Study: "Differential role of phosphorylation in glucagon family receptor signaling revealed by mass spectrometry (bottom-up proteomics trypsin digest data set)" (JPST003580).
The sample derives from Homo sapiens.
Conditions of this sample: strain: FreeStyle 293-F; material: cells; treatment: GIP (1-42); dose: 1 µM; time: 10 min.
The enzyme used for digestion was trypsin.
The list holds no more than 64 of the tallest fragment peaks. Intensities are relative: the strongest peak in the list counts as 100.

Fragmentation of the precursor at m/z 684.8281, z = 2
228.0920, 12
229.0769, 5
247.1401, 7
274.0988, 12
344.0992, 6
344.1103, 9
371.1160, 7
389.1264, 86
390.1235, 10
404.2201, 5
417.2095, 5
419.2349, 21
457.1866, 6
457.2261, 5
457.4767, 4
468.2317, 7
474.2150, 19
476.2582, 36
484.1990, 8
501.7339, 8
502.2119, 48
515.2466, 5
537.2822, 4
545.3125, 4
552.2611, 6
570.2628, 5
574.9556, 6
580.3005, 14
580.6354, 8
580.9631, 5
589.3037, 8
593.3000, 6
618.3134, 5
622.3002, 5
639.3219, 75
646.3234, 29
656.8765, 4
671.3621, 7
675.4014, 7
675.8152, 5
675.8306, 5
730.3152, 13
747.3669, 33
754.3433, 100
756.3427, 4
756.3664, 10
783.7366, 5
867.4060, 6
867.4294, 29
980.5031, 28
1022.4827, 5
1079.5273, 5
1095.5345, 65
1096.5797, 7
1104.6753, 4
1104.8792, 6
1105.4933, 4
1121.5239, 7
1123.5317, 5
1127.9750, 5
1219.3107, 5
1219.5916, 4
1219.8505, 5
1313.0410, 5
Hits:
1. (+57.02)-SEDLLDYGPFR (35%)
Measured neutral mass: 1367.642 Da
Fragment ions: 274.10: b2+, 371.12: b3-H2O+, 389.13: b3+, 419.23: y3+, 457.23: int(DLLD), 474.22: a4+, 476.26: y4+, 484.20: b4-H2O+, 502.21: b4+, 622.30: y5-NH3+, 639.32: y5+, 675.82: p-H2O++, 730.32: b6+, 754.34: y6+, 867.43: y7+, 980.50: y8+, 1095.53: y9+